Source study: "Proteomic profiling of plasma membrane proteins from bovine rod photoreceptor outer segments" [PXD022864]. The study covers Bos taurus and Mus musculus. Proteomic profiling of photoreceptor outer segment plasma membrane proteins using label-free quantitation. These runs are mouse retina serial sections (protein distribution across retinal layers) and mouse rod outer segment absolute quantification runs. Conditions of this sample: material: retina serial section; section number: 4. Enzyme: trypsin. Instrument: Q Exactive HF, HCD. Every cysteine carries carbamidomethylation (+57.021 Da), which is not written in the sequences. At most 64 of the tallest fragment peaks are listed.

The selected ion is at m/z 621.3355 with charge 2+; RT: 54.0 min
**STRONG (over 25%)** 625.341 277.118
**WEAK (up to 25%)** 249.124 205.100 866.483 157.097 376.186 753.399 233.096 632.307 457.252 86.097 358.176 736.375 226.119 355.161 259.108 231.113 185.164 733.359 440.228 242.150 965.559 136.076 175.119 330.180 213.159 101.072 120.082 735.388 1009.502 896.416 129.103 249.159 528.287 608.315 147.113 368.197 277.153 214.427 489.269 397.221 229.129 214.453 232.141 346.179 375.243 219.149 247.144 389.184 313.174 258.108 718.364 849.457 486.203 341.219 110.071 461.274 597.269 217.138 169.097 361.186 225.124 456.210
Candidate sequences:
  EFVLQPAPQGR (prob. 0.99)
Chemical formula: C56H88N16O16
Theoretical neutral mass: 1240.6564 Da
Intensity explained: 68%
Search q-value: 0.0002
Protein match: Tubby-related protein 1 (Tulp1, Q9Z273)
Position in protein: 294-304
Species: Mus musculus
Labelled peaks:
m/z 625.341: y6
m/z 277.118: b2
m/z 249.124: a2
m/z 866.483: y8
m/z 376.186: b3
m/z 753.399: y7
m/z 457.252: y4
m/z 86.097: imm. L/I
m/z 358.176: b3-H2O
m/z 736.375: y7-NH3
m/z 226.119: internal QP
m/z 259.108: b2-H2O
m/z 185.164: internal VL-CO
m/z 440.228: y4-NH3
m/z 242.150: internal LQ
m/z 965.559: y9
m/z 175.119: y1
m/z 213.159: internal VL
m/z 101.072: imm. Q
m/z 120.082: imm. F
m/z 528.287: y5
m/z 608.315: y6-NH3
m/z 489.269: b4
m/z 232.141: y2
m/z 219.149: internal FV-CO
m/z 247.144: internal FV
m/z 313.174: y6++
m/z 849.457: y8-NH3
m/z 341.219: internal VLQ
m/z 461.274: a4
m/z 169.097: internal PA
Probably co-isolated: TMLYTPQEMK, 2+, precursor 621.30. Ions: y1 147.113, b2 233.096, b3 346.179, y5 632.307, y6 733.359, y7 896.416, y8 1009.502